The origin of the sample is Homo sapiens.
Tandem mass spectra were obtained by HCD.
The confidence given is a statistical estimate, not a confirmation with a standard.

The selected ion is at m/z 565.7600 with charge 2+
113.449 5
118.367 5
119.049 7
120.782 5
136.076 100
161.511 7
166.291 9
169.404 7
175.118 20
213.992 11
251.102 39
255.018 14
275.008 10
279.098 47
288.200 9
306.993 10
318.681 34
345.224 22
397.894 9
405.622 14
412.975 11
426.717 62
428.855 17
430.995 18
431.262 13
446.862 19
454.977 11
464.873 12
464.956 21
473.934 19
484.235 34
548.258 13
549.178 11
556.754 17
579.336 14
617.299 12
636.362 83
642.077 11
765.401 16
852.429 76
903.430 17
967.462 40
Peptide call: YDSEGPHGLR (strong)
Mods: none | Chemical formula: C48H71N15O17 | Calculated monoisotopic mass: 1129.5152 Da | Precursor mass error: -8.7 ppm | Intensity explained: 66% | Source protein: Gamma-glutamylaminecyclotransferase (GGACT, Q9BVM4) | Location: 137-146 | Precursor neutral mass: 1129.505 Da | Stretches of unproven order: P6-H7
Explained peaks: {"imm(Y)": 136.076, "y1": 175.118, "a2": 251.102, "b2": 279.098, "y2": 288.200, "y6²⁺": 318.681, "y3": 345.224, "y8²⁺": 426.717, "y9²⁺": 484.235, "precursor-H2O²⁺": 556.754, "y5": 579.336, "y6": 636.362, "y7": 765.401, "y8": 852.429, "y9": 967.462}